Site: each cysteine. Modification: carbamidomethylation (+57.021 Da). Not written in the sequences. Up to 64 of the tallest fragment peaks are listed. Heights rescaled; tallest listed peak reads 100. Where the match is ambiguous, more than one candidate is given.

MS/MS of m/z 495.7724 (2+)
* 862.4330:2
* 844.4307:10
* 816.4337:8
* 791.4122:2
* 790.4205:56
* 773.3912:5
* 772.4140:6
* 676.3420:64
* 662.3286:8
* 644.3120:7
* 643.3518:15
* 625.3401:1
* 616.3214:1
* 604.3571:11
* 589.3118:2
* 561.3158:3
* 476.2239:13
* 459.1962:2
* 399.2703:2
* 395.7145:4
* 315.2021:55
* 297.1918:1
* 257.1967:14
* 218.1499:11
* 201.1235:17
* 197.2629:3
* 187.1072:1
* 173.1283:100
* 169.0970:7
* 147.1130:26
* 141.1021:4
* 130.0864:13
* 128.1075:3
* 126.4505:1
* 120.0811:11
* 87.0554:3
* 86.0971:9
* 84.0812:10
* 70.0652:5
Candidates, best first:
* SIFGRDPAK (confidence 99%)
Theoretical neutral mass: 989.5294 Da
Explained intensity: 88%
Backbone bonds with an ion: 6 of 8
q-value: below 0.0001
Protein's organism: Sordaria macrospora
Precursor neutral mass: 989.530 Da
Fragment annotation: 70.07 imm(P), 84.08 imm(K-NH3), 86.10 imm(L/I), 120.08 imm(F), 130.09 y1-NH3, 141.10 int. PA-CO, 147.11 y1, 169.10 int. PA, 173.13 a2, 201.12 b2, 218.15 y2, 297.19 y3-H2O, 315.20 y3, 395.71 y7++, 476.22 int. FGRD, 561.32 b5, 625.34 y6-H2O, 643.35 y6, 676.34 b6, 772.41 y7-H2O, 773.39 b7, 790.42 y7, 816.43 a8, 844.43 b8

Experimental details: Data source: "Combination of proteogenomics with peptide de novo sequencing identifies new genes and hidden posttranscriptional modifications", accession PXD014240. In terms of species, the sample is from Sordaria macrospora. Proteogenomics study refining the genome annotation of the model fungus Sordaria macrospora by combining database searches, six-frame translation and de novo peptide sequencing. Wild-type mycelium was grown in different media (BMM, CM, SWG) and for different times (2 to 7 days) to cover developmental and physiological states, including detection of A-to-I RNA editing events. Sample conditions: strain: R19027 (wild type); genotype: wild type; genome: PRJNA391581; material: mycelium; time: 7 days; medium: BMM liquid medium; method: trypsin digestion, pH 8. The digesting enzyme was trypsin.